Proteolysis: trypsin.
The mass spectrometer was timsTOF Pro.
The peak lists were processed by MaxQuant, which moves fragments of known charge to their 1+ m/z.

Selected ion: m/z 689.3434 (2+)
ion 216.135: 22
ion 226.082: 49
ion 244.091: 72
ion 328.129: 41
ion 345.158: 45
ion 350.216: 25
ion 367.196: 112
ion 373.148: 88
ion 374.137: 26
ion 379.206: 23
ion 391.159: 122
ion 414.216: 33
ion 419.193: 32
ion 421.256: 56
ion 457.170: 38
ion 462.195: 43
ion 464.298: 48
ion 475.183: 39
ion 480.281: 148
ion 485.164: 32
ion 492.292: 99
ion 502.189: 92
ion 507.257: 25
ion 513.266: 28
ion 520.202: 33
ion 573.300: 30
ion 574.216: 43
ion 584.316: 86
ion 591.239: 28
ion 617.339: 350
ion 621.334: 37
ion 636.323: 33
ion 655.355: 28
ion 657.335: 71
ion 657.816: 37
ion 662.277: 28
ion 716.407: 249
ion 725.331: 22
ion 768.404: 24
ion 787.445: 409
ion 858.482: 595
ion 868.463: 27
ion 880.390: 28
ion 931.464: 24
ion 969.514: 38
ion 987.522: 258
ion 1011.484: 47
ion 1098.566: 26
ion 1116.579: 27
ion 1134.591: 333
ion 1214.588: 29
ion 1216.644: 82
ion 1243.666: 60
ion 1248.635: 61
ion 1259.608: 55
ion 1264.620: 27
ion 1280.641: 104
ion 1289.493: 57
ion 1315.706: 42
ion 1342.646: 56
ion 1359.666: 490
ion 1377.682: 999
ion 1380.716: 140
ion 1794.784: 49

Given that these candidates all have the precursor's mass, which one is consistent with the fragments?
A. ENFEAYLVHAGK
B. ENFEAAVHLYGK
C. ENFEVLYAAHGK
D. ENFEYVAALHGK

Candidate B: ENFEAAVHLYGK. Ion matches (b and y): 9 for A, 15 for B, 7 for C and 7 for D.

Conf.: confident, 99%
Annotated peaks: 226.082 = b2-H2O; 244.091 = b2; 350.216 = internal VHL; 367.196 = y3; 373.148 = b3-H2O; 374.137 = b3-NH3; 379.206 = internal AAVH; 391.159 = b3; 414.216 = internal HLY; 419.193 = internal FEAA; 421.256 = internal AVHL; 462.195 = internal NFEA; 480.281 = y4; 502.189 = b4-H2O; 520.202 = b4; 574.216 = b5-NH3; 591.239 = b5; 617.339 = y5; 662.277 = b6; 716.407 = y6; 787.445 = y7; 858.482 = y8; 880.390 = b8-H2O; 969.514 = y9-H2O; 987.522 = y9; 1011.484 = b9; 1116.579 = y10-H2O; 1134.591 = y10; 1248.635 = y11; 1377.682 = p